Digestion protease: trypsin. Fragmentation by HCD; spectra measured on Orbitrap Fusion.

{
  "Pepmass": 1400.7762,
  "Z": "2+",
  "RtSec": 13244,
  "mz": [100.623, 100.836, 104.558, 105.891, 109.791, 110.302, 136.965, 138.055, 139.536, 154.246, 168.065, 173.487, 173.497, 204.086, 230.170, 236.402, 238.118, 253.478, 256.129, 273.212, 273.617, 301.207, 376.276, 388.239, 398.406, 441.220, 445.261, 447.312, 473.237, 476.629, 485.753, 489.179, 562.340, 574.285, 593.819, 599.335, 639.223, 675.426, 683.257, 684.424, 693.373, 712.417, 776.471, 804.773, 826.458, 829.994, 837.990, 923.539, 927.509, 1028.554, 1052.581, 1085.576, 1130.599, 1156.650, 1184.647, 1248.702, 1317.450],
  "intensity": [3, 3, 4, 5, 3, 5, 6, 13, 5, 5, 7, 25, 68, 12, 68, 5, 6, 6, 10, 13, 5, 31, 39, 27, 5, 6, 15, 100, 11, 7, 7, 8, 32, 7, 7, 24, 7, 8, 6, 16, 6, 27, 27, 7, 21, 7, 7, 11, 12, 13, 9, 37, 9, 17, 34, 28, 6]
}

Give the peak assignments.
  447.312 y2
  230.170 intact tag
  376.276 y1
  1085.576 b10
  1184.647 b11
  562.340 y3
  301.207 b1
  1248.702 y9
  712.417 b6
  388.239 b2
  776.471 y5
  599.335 b5
  826.458 b7
  1156.650 a11
  684.424 a6
  445.261 b3
  273.212 a1
  1028.554 b9
  927.509 b8
  923.539 y6
  473.237 int PVEF
  256.129 int PAS
  1052.581 y7
  675.426 y4
  574.285 int PVEFT
  238.118 int PAS-H2O

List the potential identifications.
(tmt)-ASGPGLNTTGVPASLPVEFTIDAK(tmt)
Assignment confidence: secure